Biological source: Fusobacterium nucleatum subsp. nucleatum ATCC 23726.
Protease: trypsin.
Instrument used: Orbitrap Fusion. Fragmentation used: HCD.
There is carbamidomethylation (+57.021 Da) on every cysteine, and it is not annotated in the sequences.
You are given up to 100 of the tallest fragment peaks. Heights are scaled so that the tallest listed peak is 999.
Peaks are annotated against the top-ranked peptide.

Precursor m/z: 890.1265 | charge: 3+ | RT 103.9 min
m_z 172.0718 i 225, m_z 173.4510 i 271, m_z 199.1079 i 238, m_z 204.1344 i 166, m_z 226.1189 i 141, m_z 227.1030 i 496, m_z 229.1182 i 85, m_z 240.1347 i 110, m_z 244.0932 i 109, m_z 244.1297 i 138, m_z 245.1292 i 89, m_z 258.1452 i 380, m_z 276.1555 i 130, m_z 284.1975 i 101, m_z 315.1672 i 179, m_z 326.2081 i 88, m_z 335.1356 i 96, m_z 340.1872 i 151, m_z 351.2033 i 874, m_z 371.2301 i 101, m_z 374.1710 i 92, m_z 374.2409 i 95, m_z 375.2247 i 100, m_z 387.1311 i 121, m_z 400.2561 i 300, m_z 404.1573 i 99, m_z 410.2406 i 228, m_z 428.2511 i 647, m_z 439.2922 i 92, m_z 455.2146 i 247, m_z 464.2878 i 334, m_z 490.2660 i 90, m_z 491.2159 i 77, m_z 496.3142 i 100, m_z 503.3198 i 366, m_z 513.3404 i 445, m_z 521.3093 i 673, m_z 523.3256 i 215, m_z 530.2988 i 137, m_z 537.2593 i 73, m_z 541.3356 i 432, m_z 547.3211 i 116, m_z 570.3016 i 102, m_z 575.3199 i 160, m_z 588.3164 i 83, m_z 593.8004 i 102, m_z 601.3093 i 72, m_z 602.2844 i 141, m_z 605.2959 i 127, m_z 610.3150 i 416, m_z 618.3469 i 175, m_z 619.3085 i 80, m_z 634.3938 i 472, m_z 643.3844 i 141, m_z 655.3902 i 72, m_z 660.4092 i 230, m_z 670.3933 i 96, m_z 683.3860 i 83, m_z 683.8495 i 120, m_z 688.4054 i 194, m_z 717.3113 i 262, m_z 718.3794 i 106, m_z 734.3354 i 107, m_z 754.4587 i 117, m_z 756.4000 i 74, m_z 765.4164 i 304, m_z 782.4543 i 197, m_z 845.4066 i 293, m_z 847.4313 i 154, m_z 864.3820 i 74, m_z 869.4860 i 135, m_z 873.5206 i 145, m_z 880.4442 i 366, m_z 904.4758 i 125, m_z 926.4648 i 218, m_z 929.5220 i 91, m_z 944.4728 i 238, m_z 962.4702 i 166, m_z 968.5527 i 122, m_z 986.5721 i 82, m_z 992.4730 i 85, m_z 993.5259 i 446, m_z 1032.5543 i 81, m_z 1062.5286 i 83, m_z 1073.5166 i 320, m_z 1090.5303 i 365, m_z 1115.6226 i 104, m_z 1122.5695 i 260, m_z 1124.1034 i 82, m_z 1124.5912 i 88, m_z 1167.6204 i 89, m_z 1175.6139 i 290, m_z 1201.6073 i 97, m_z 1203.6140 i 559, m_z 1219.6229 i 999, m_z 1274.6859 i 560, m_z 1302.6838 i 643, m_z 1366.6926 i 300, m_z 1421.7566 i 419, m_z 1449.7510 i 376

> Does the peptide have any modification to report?
None.

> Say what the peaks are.
276.16 (y(2)); 375.22 (y(3)); 503.32 (y(4)); 618.35 (y(5)); 765.42 (y(6)); 880.44 (y(7)); 993.53 (y(8)); 1122.57 (y(9)); 1219.62 (y(10)); 610.32 (y(10)(2+)); 1366.69 (y(11)); 683.85 (y(11)(2+)); 1124.10 (y(19)(2+)); 1167.62 (y(20)(2+)); 172.07 (b(2)); 335.14 (b(3)); 962.47 (b(9)); 1090.53 (b(10)); 1203.61 (b(11)); 1302.68 (b(12)); 1449.75 (b(13)); 258.15 (y(2)-H2O); 1201.61 (y(10)-H2O); 404.16 (b(4)-H2O); 537.26 (b(10)-NH3(2+)); 593.80 (b(11)-NH3(2+)); 1062.53 (a(10)); 1175.61 (a(11)); 1274.69 (a(12)); 1421.76 (a(13)); 226.12 (SVG-H2O internal); 244.13 (SVG internal); 340.19 (PEI internal); 374.17 (FPE internal); 455.21 (PEID internal); 490.27 (FDKV internal); 491.22 (IDFD internal); 602.28 (PEIDF internal); 717.31 (PEIDFD internal)

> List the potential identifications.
{"GNYSVGLRDQLVFPEIDFDKVEK": "firm"}